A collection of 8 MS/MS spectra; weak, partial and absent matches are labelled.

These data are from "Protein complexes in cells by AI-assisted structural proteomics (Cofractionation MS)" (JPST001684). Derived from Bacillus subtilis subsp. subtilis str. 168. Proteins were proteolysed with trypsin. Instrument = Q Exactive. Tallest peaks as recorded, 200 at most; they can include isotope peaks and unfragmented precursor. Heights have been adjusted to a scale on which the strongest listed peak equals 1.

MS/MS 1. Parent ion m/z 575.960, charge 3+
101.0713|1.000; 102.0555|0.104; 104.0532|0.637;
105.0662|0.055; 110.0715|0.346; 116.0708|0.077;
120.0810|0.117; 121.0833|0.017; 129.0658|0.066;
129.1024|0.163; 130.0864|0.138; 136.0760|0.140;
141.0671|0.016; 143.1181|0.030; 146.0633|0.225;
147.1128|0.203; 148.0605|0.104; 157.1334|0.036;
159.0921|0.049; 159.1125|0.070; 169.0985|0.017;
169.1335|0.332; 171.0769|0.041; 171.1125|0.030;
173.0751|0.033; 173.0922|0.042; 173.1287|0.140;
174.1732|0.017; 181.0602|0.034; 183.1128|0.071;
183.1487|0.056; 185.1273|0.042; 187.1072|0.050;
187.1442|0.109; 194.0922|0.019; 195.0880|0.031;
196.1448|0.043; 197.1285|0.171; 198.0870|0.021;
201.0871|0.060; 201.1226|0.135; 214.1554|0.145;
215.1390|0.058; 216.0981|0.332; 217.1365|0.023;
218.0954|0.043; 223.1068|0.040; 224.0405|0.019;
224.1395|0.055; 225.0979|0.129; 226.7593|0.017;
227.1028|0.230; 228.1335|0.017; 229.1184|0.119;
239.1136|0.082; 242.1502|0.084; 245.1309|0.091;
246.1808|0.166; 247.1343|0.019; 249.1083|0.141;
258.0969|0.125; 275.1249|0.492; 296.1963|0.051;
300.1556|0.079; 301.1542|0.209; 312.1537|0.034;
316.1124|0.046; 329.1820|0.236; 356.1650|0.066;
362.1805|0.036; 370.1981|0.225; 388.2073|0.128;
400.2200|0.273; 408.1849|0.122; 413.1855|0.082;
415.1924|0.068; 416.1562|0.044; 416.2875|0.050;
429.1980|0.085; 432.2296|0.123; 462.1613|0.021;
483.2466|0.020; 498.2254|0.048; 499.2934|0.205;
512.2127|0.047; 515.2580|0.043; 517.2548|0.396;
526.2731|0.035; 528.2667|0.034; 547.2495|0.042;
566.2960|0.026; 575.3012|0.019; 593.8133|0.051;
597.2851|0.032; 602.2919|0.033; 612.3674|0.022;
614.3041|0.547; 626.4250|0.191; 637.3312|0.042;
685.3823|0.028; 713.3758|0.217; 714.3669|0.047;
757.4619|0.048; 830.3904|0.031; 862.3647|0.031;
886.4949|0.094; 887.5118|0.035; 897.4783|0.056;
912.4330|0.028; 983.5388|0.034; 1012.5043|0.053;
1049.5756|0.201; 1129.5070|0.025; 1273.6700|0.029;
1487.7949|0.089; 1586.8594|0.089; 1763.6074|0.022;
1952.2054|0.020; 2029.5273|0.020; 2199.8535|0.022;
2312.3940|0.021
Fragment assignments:
147.11 → y1
301.15 → y3
400.22 → y4
612.37 → y6
897.48 → y9
1012.50 → y10
229.12 → b2
300.16 → b3
429.20 → b4
528.27 → b5
714.37 → b7
129.10 → y1-H2O
130.09 → y1-NH3
187.11 → y2-NH3
597.29 → b6-H2O
201.12 → a2
102.06 → imm E
Proposed peptides:
- LDAEVSVDGNNLVVN(-nh3)GK [very low, 35%]
- none of these [medium, 65%]
Measured neutral mass: 1724.858 Da

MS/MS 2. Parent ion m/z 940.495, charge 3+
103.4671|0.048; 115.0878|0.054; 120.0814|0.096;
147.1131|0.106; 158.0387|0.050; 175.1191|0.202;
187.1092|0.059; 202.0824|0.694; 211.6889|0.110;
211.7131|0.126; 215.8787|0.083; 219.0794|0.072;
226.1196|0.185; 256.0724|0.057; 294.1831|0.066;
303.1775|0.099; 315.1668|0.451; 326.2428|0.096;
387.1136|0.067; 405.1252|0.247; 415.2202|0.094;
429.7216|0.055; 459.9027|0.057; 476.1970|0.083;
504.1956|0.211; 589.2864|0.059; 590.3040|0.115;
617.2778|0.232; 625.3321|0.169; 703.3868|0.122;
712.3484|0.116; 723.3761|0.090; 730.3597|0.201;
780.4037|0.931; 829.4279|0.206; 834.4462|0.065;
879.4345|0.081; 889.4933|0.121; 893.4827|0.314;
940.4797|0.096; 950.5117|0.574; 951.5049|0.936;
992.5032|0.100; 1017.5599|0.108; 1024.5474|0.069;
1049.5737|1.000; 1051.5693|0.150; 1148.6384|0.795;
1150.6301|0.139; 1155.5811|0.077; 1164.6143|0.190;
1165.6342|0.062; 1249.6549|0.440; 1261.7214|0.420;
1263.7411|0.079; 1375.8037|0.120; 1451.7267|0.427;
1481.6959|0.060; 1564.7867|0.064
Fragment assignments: no ion series assigned
Proposed peptides: unassigned
Measured neutral mass: 2818.463 Da

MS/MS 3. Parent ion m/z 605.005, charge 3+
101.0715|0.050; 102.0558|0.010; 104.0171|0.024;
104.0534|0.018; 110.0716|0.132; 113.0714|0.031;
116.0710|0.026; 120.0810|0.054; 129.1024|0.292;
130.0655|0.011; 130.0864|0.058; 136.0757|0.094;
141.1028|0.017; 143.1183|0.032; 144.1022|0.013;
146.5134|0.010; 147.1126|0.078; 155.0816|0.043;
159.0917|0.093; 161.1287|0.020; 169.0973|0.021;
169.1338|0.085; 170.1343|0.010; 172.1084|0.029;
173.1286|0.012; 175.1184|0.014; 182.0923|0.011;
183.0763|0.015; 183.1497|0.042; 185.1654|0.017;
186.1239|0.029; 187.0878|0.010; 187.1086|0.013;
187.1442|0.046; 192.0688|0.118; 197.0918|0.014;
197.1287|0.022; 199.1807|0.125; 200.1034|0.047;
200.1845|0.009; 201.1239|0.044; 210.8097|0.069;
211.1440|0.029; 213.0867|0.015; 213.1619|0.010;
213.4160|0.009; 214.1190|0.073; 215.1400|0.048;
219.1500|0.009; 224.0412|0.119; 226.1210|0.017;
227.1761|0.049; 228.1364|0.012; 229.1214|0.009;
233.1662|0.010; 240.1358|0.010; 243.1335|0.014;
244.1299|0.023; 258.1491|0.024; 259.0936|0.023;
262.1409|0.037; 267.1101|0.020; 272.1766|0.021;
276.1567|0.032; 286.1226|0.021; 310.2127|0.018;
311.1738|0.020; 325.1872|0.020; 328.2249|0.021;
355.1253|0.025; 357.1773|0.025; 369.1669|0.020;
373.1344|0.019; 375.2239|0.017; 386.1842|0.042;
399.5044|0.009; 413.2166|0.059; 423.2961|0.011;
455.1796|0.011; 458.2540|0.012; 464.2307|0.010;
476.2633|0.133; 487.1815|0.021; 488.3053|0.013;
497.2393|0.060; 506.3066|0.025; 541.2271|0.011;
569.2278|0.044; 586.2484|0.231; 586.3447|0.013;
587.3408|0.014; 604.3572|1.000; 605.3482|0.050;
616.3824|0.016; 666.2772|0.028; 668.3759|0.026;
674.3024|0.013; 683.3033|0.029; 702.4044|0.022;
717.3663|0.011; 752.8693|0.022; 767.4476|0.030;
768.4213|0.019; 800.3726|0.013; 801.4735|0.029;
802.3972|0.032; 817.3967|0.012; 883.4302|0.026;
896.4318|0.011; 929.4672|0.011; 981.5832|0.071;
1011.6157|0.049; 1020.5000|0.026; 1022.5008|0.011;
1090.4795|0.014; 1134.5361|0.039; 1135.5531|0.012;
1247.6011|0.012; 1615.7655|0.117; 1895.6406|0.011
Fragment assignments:
147.11 → y1
262.14 → y2
375.22 → y3
488.31 → y4
702.40 → y6
244.13 → b2
187.09 → b3++
129.10 → y1-H2O
130.09 → y1-NH3
226.12 → b2-H2O
386.18 → b7-NH3++
102.06 → imm E
Proposed peptides:
- KDEKTGQ(deam)PLIDVILDK [low, 45%]
- KDEKTGQPLIDVILDK selected as M+1 [very low, 15%]
- none of these [low, 40%]
A deamidated peptide is hard to tell from a heavier isotope of the unmodified one.
Measured neutral mass: 1811.993 Da

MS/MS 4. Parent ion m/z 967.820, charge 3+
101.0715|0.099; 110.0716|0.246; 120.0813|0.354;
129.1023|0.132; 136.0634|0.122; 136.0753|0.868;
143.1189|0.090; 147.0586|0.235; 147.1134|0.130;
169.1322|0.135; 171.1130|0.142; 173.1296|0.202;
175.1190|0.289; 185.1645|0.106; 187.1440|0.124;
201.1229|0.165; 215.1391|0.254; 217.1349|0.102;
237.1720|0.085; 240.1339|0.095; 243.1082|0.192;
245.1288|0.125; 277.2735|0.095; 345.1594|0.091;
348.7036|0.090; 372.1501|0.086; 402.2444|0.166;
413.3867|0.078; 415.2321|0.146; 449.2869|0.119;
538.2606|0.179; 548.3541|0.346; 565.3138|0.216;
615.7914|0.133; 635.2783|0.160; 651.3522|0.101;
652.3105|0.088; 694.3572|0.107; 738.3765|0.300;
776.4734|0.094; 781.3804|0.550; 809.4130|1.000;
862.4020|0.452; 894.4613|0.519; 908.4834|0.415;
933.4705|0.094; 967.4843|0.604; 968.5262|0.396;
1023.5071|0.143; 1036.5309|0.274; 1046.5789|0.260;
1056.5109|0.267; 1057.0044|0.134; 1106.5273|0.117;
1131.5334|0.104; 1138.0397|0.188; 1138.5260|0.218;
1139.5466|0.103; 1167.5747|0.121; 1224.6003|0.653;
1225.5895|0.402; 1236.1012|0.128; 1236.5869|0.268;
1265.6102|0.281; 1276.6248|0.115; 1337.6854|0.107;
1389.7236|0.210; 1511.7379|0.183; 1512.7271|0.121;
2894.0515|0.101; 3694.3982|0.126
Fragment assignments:
175.12 → y1
538.26 → y4
651.35 → y5
738.38 → y6
809.41 → y7
908.48 → y8
1036.53 → y9
1167.57 → y10
1224.60 → y11
1337.69 → y12
1511.74 → y13
635.28 → b5
862.40 → b7
1106.53 → b9
1276.62 → b11
1389.72 → b12
967.48 → prec+++
143.12 → LG-CO internal
171.11 → LG internal
173.13 → SI-CO internal
201.12 → SI internal
217.13 → PF-CO internal
245.13 → PF internal
345.16 → GIC[+71.0371] internal
415.23 → PFLG internal
101.07 → imm Q
120.08 → imm F
136.08 → imm Y
Proposed peptides:
- YAREN[+0.9840]NIPFLGIC[+71.0371]LGMQVASIEYAR selected as M+1 [fairly high, 85%]
- none of these [very low, 15%]
Source protein: CTP synthase (pyrG, P13242) | Measured neutral mass: 2900.438 Da (M+1 peak)

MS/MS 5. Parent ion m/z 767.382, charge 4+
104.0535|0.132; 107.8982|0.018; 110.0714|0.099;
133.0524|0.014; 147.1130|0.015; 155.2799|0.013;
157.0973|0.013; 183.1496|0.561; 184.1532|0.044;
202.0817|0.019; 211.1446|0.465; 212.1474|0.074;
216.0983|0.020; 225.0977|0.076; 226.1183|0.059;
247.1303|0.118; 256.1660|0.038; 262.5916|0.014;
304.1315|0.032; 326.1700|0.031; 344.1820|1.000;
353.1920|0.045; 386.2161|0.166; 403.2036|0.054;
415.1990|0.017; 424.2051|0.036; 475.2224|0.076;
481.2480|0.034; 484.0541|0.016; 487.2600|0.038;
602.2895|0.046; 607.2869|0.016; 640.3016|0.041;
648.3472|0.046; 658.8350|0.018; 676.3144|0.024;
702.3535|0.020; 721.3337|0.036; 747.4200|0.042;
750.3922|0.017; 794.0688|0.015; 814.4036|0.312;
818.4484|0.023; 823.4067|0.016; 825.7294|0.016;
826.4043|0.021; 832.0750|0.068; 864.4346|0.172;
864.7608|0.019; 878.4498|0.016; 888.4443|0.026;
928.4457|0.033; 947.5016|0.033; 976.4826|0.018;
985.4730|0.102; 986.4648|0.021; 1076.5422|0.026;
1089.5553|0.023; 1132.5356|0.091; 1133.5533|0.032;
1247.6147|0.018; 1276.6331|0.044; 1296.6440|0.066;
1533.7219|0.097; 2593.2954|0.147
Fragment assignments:
247.13 → y2
344.18 → y3
475.22 → y4
225.10 → b2
353.19 → b3
750.39 → b7
864.43 → b8
481.25 → b9++
1089.56 → b10
602.29 → b12++
658.84 → b13++
702.35 → b14++
823.41 → b16++
1296.64 → b25++
326.17 → y3-H2O
424.21 → b8-NH3++
814.40 → b16-H2O++
183.15 → PI-CO internal
202.08 → SN internal
211.14 → PI internal
226.12 → PQ internal
648.35 → PIHVSN internal
104.05 → imm M
110.07 → imm H
184.15 → PI-CO internal isotope
212.15 → PI internal isotope
Proposed peptides:
- HSKPTQANPQGGISNQEAPIHVSNVMPLD [fairly high, 90%]
Modified residues: none | Matched intensity: 71% | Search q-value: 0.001 | Source protein: Large ribosomal subunit protein uL24 (rplX, P0CI78) | Measured neutral mass: 3065.499 Da | Specificity: one end was not made by the enzyme | Stretches of unproven order: H1-S2, P4-A7, N15-Q16, E17-V25, L28-D29

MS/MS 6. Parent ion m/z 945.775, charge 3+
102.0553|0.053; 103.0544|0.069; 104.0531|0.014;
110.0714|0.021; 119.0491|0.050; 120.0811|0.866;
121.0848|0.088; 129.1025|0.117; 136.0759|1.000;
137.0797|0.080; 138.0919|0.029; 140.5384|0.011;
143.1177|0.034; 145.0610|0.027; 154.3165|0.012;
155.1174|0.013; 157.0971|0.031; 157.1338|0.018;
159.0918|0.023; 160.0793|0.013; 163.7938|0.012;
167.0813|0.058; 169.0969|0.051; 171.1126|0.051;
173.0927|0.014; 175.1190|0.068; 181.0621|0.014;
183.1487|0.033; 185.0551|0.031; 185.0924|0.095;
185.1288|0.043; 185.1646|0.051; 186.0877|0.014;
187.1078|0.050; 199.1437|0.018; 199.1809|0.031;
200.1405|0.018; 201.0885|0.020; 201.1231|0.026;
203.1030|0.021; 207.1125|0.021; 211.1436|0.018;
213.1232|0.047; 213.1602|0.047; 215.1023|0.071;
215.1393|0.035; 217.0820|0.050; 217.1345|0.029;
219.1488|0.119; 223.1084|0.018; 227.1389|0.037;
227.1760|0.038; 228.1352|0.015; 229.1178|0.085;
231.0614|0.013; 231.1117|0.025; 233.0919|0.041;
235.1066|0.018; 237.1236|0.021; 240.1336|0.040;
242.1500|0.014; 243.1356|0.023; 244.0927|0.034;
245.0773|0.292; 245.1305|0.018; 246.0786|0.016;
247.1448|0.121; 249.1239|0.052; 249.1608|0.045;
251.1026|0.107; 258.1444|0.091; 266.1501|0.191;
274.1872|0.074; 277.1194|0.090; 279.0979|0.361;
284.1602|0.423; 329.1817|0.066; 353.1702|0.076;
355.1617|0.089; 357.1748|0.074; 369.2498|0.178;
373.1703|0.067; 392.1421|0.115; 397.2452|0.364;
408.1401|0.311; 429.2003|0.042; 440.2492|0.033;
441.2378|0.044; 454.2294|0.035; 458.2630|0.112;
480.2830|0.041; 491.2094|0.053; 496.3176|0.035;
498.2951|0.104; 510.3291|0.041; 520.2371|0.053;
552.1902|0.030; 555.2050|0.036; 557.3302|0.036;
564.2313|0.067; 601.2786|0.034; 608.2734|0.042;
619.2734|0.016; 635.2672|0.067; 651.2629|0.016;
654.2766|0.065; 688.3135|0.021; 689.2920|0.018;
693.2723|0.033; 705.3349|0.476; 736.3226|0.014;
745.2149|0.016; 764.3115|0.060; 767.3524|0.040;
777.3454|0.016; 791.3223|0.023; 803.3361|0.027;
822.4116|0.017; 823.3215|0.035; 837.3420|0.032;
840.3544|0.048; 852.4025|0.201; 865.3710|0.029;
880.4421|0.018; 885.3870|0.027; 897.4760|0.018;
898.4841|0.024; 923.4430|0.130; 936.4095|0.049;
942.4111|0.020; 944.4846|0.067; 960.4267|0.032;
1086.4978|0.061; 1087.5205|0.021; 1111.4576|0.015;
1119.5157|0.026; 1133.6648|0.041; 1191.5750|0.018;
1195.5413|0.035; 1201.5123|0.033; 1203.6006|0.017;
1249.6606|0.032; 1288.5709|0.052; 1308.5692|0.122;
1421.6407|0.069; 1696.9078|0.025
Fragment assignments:
175.12 → y1
608.27 → y5
705.33 → y6
353.17 → y6++
852.40 → y7
923.44 → y8
1086.50 → y9
1201.51 → y10
1288.57 → y11
601.28 → b6
960.43 → b9
688.31 → y6-NH3
942.41 → b9-H2O
357.17 → PSTA internal
104.05 → imm M
120.08 → imm F
136.08 → imm Y
121.08 → imm F isotope
137.08 → imm Y isotope
Proposed peptides:
- GTLDDVDMILVATTTSDYAFPSTAC[+71.0371]R selected as M+1 [fairly high, 85%]
- none of these [very low, 15%]
Source protein: Beta-ketoacyl-[acyl-carrier-protein] synthase III 2 (fabHB, O07600) | Measured neutral mass: 2834.303 Da (M+1 peak)

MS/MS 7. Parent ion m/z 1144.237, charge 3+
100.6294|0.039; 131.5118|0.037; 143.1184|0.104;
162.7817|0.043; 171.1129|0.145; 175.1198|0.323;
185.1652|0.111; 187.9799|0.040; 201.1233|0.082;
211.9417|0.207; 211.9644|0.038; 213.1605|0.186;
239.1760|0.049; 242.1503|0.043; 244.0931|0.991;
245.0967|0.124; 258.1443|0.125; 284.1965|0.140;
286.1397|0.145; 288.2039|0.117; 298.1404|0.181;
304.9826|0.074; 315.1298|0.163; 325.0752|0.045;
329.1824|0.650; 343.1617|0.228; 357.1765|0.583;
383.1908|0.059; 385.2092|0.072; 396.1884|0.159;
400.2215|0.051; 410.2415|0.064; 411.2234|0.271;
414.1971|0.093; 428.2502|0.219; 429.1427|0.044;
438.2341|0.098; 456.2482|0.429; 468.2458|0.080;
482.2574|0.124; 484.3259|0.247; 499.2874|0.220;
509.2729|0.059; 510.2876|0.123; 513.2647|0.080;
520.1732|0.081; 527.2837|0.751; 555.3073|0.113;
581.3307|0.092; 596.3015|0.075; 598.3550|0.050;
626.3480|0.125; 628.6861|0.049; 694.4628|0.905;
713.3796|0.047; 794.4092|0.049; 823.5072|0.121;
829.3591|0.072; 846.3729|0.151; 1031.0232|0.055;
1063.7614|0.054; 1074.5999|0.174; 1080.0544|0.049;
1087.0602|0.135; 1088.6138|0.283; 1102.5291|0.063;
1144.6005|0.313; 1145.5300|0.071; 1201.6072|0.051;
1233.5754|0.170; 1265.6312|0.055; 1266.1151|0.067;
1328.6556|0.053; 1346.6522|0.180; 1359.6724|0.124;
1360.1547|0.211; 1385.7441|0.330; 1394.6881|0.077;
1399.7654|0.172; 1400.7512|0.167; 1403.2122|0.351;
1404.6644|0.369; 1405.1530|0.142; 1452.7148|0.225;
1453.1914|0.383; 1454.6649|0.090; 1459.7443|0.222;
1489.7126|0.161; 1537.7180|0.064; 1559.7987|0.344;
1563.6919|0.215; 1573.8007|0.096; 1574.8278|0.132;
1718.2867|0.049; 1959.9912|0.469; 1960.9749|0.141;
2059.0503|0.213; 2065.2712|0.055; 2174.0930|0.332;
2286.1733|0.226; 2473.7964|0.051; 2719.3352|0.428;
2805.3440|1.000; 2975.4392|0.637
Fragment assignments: no ion series assigned
Proposed peptides: no reliable match
Measured neutral mass: 3429.689 Da

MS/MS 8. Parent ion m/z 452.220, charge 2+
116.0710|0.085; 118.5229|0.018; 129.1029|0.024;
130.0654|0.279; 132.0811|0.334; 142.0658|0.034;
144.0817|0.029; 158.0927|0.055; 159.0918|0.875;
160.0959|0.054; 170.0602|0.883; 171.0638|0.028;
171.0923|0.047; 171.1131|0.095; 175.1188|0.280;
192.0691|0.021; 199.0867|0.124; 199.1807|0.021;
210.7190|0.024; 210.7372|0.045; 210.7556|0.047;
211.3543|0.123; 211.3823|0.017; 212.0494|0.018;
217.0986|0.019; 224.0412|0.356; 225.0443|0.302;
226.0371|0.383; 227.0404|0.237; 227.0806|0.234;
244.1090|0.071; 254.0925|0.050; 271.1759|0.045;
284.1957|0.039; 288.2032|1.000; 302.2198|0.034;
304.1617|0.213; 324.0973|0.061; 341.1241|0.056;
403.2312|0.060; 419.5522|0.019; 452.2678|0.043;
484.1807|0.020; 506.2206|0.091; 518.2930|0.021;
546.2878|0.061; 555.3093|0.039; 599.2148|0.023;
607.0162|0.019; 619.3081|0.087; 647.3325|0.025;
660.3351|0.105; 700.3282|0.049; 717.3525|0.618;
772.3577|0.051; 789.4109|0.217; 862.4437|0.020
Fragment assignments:
175.12 → y1
288.20 → y2
403.23 → y3
546.29 → y4
660.34 → y5
717.35 → y6
244.11 → b2
158.09 → y1-NH3
271.18 → y2-NH3
700.33 → y6-NH3
341.12 → b3-NH3
484.18 → b4-NH3
599.21 → b5-NH3
159.09 → imm W
160.10 → imm W isotope
Proposed peptides:
- WGNE(me)DLR [fairly high, 90%]
Modified residues: methylation on E4 | Matched intensity: 41% | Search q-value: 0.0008 | Source protein: Glycine--tRNA ligase beta subunit (glyS, P54381) | Measured neutral mass: 902.425 Da | Stretches of unproven order: none